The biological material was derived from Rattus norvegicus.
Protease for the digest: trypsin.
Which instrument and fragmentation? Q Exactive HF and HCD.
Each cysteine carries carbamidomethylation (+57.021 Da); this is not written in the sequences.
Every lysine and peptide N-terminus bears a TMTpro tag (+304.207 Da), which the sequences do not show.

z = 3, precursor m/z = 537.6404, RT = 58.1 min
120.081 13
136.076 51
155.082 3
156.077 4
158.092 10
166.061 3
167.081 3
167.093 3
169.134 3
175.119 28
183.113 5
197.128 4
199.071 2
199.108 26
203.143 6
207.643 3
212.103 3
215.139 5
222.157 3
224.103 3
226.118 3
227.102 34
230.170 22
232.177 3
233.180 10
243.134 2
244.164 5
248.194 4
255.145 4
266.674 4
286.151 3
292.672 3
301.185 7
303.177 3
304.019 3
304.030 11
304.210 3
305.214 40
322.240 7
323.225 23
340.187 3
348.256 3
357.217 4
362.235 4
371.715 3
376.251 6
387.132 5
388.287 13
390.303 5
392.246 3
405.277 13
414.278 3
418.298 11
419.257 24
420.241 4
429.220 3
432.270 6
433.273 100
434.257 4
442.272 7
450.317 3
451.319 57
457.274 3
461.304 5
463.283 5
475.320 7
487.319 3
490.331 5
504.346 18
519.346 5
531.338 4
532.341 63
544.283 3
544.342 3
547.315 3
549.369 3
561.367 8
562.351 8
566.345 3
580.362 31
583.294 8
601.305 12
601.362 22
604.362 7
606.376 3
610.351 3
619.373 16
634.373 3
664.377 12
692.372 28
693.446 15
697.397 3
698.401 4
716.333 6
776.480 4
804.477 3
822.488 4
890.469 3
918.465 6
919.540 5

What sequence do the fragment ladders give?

The uncharged mass of the precursor at m/z 537.6404 (3+) is 1609.899 Da.

The y-ion series, read from the C-terminus, with a start of 19.018 (water plus a proton):
y1 451.319: +432.301 = K(+304.21)
y2 580.362: +129.043 = E
y3 693.446: +113.084 = L/I
y4 822.488: +129.042 = E
y5 919.540: +97.052 = P
MH+ - last y ion: 691.37 = a stretch that the mass alone does not identify

Take a proton (1.007) as the start and read the b series from the N-terminus:
b1 433.273: +432.266 = Q with the terminal +304.21
b2 532.341: +99.068 = V
b3 692.372: +160.031 = C(+57.02)
b5 918.465: +226.093 = perhaps E + P (order unknown)
Step from the final b ion to the whole peptide (MH+ - H2O): 674.43 = a stretch that the mass alone does not identify

The peptide comes out as QVCPELEK, calculated mass 1609.899 Da. The steps do not tell L from I, so the letters chosen there are not shown by the ladders.

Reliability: very high, 99%
What each peak is:
451.319	y1
580.362	y2
693.446	y3
822.488	y4
919.540	y5
433.273	b1
532.341	b2
692.372	b3
918.465	b5
562.351	y2-H2O
804.477	y4-H2O
405.277	a1
504.346	a2
664.377	a3
890.469	a5
340.187	PEL internal
387.132	CPE internal
305.214	intact tag